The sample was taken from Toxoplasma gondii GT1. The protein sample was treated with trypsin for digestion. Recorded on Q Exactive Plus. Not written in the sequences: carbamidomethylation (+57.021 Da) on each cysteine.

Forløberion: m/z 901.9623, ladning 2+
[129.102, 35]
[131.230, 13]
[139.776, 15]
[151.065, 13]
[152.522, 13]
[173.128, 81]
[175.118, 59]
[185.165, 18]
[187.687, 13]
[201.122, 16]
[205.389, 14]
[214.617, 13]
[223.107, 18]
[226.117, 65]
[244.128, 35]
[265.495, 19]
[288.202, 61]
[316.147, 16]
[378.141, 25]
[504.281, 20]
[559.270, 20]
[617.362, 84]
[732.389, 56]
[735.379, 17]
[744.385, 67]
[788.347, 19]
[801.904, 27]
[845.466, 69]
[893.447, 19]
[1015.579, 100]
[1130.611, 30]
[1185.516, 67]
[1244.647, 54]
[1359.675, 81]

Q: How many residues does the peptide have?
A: 16 residues.

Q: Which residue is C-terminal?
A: R (arginine).

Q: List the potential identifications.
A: TVDKDNDGLLDLSEIR
Posterior probability: 99%
Could also be: none

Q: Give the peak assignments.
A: y1 (175.118), y2 (288.202), y4 (504.281), y5 (617.362), y6 (732.389), y7 (845.466), y9 (1015.579), y10 (1130.611), y11 (1244.647), y12 (1359.675), y13²⁺ (744.385), y14²⁺ (801.904), b2 (201.122), b3 (316.147), b5 (559.270), b7 (788.347), y13-H2O²⁺ (735.379), a2 (173.128), p-NH3²⁺ (893.447), internal-DK (244.128)

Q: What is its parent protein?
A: Calcium-binding protein TgpCaBP (TGRH88_074190, A0A7J6K452), residues 164 to 179.

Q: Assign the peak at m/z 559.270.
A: The signal at m/z 559.270 corresponds to b5, namely the first 5 residues (TVDKD), charge 1+.